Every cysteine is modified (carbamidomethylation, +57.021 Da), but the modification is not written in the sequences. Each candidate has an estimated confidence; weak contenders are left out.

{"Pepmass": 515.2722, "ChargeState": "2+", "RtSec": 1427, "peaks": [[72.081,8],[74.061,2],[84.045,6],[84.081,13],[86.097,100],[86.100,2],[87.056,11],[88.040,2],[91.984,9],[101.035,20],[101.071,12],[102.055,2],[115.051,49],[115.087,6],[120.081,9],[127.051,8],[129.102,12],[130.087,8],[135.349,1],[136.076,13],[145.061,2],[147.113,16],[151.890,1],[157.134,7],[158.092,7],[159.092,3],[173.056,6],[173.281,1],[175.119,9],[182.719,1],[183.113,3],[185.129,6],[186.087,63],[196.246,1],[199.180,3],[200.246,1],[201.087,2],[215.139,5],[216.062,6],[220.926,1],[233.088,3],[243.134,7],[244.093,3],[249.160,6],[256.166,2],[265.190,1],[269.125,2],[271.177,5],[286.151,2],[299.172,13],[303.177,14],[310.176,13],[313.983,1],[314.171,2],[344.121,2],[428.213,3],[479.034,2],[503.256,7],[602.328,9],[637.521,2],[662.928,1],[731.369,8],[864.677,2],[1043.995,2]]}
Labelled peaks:
m/z 86.097: imm. L/I
m/z 186.087: b2
m/z 115.051: b1
m/z 303.177: y2
m/z 299.172: b3
m/z 101.071: imm. Q
m/z 87.056: a1
m/z 175.119: y1
m/z 602.328: y5
m/z 731.369: y6
m/z 72.081: imm. V
m/z 157.134: internal AL-CO
m/z 243.134: internal LE
m/z 503.256: y4
m/z 158.092: a2
m/z 84.045: imm. E-H2O
m/z 185.129: internal AL
m/z 271.177: a3
m/z 215.139: internal LE-CO
m/z 428.213: b4
m/z 286.151: y2-NH3
m/z 102.055: imm. E
m/z 314.171: internal ALE
m/z 201.087: internal AE
Best hit: [Carbamyl]-AALEVAEQR
Chance of being right: 85%
Runners-up: none close
Mods: carbamylation on the N-terminus
Elemental formula: C42H72N14O16
Share of listed intensity explained: 65%
Cleavages seen: 7 of 8
Organism: Vibrio anguillarum
Measured neutral mass: 1028.530 Da
Order not shown by the fragments: A6-E7

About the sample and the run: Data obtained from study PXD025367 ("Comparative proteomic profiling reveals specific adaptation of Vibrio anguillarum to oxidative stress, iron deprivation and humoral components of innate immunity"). The sample analysed here came from Vibrio anguillarum. Peptides were generated by digestion with trypsin. Tandem mass spectra were obtained on Q Exactive by means of HCD fragmentation.